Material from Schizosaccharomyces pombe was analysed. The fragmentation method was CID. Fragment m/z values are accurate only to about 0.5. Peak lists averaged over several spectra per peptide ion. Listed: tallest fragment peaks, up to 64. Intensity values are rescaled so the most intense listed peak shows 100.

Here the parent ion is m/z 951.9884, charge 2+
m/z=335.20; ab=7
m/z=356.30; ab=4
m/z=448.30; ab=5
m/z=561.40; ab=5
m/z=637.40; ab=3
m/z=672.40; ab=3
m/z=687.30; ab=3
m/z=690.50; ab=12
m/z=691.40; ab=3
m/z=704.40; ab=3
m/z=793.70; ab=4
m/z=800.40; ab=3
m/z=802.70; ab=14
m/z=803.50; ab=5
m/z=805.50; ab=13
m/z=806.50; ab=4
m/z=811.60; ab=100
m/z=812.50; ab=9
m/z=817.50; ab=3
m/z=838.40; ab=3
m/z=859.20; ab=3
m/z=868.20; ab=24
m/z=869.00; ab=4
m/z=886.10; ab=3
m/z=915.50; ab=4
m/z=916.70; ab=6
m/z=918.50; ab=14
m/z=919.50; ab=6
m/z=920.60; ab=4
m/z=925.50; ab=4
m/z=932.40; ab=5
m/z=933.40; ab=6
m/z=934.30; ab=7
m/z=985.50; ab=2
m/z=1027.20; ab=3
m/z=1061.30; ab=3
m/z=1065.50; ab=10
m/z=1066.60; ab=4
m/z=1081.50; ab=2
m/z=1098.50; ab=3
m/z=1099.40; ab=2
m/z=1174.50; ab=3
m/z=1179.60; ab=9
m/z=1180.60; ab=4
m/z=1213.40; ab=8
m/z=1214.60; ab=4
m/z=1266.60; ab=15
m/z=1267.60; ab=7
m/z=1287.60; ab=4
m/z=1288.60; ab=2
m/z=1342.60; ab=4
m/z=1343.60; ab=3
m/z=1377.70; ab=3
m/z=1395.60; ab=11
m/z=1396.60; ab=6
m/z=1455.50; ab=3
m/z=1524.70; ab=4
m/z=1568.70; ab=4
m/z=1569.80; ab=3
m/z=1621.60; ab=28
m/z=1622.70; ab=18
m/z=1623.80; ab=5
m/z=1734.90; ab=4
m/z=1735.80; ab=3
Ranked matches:
- APLPEESNFIDELITSK (0.99)
Formula: C85H135N19O30
Monoisotopic mass: 1901.9622 Da
Protein match: Imidazoleglycerol-phosphate dehydratase (his5, P40374)
Residues: 24-40
Species: Schizosaccharomyces pombe
Annotated peaks:
m/z=335.20; ab=7; label=y3
m/z=356.30; ab=4; label=none
m/z=448.30; ab=5; label=y4
m/z=561.40; ab=5; label=y5
m/z=637.40; ab=3; label=b6
m/z=672.40; ab=3; label=y6-H2O
m/z=687.30; ab=3; label=none
m/z=690.50; ab=12; label=y6
m/z=691.40; ab=3; label=y6 isotope
m/z=704.40; ab=3; label=none
m/z=793.70; ab=4; label=none
m/z=800.40; ab=3; label=none
m/z=802.70; ab=14; label=y14-H2O 2+
m/z=803.50; ab=5; label=none
m/z=805.50; ab=13; label=y7
m/z=806.50; ab=4; label=y7 isotope
m/z=811.60; ab=100; label=y14 2+
m/z=812.50; ab=9; label=none
m/z=817.50; ab=3; label=none
m/z=838.40; ab=3; label=b8
m/z=859.20; ab=3; label=none
m/z=868.20; ab=24; label=y15 2+
m/z=869.00; ab=4; label=none
m/z=886.10; ab=3; label=none
m/z=915.50; ab=4; label=none
m/z=916.70; ab=6; label=none
m/z=918.50; ab=14; label=y8
m/z=919.50; ab=6; label=y8 isotope
m/z=920.60; ab=4; label=none
m/z=925.50; ab=4; label=none
m/z=932.40; ab=5; label=none
m/z=933.40; ab=6; label=none
m/z=934.30; ab=7; label=none
m/z=985.50; ab=2; label=b9
m/z=1027.20; ab=3; label=none
m/z=1061.30; ab=3; label=none
m/z=1065.50; ab=10; label=y9
m/z=1066.60; ab=4; label=y9 isotope
m/z=1081.50; ab=2; label=b10-NH3
m/z=1098.50; ab=3; label=b10
m/z=1099.40; ab=2; label=b10 isotope
m/z=1174.50; ab=3; label=none
m/z=1179.60; ab=9; label=y10
m/z=1180.60; ab=4; label=y10 isotope
m/z=1213.40; ab=8; label=b11
m/z=1214.60; ab=4; label=b11 isotope
m/z=1266.60; ab=15; label=y11
m/z=1267.60; ab=7; label=y11 isotope
m/z=1287.60; ab=4; label=none
m/z=1288.60; ab=2; label=none
m/z=1342.60; ab=4; label=b12
m/z=1343.60; ab=3; label=b12 isotope
m/z=1377.70; ab=3; label=y12-H2O
m/z=1395.60; ab=11; label=y12
m/z=1396.60; ab=6; label=y12 isotope
m/z=1455.50; ab=3; label=b13
m/z=1524.70; ab=4; label=y13
m/z=1568.70; ab=4; label=b14
m/z=1569.80; ab=3; label=b14 isotope
m/z=1621.60; ab=28; label=y14
m/z=1622.70; ab=18; label=y14 isotope
m/z=1623.80; ab=5; label=none
m/z=1734.90; ab=4; label=y15
m/z=1735.80; ab=3; label=y15 isotope